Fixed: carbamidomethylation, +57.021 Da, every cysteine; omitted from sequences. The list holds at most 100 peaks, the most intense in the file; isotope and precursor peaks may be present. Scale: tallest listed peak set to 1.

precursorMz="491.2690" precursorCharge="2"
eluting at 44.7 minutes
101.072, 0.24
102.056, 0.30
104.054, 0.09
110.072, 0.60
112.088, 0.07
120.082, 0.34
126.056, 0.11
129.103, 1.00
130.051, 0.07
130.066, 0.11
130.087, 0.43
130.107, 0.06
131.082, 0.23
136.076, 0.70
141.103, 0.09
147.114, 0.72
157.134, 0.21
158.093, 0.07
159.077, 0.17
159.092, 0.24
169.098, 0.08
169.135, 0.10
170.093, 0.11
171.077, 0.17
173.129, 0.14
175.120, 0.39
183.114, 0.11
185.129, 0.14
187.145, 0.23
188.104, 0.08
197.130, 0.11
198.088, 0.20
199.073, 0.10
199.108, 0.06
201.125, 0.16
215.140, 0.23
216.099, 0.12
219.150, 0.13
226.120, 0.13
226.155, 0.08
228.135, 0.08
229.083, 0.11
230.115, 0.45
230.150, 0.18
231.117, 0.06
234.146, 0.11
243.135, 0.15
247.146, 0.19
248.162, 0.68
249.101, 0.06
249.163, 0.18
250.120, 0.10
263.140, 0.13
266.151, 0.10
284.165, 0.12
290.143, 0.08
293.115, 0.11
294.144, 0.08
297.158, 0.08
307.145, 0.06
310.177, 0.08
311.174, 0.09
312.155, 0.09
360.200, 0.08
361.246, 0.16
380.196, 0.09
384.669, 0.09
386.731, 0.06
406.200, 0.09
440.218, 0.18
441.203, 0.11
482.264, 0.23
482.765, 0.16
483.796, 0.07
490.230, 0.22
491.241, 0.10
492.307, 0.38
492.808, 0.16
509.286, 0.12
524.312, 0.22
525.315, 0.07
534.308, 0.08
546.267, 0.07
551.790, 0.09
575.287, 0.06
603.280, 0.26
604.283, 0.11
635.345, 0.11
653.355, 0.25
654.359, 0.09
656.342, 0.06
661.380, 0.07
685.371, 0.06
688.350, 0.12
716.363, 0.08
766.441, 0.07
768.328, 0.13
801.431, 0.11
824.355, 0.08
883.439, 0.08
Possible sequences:
* QSIEYITK - high
Molecular formula: C44H72N10O15
Mass error: +5.7 ppm
Explained intensity: 44%
Bonds covered: 6 of 7
Organism: Candida albicans
Observed mass: 980.523 Da
Order not shown by the fragments: Q1-S2
Identified fragments: 147.114: y1; 248.162: y2; 361.246: y3; 524.312: y4; 653.355: y5; 766.441: y6; 216.099: b2; 129.103: y1-H2O; 130.087: y1-NH3; 230.150: y2-H2O; 635.345: y5-H2O; 198.088: b2-H2O; 199.073: b2-NH3; 311.174: b3-H2O; 312.155: b3-NH3; 440.218: b4-H2O; 441.203: b4-NH3; 603.280: b5-H2O; 716.363: b6-H2O; 101.072: a1; 188.104: a2; 482.264: prec-H2O²⁺; 406.200: int. IEY; 102.056: immonium E; 136.076: immonium Y; 249.163: y2+i; 482.765: prec-H2O²⁺+i; 525.315: y4+i; 604.283: b5-H2O+i; 654.359: y5+i

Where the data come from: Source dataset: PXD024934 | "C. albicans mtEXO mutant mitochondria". Material from Candida albicans was analysed. The sample: material: isolated mitochondria; extract: FASP trypsin digest. Protease used: trypsin. Note that the data were acquired on LTQ Orbitrap Elite with HCD fragmentation.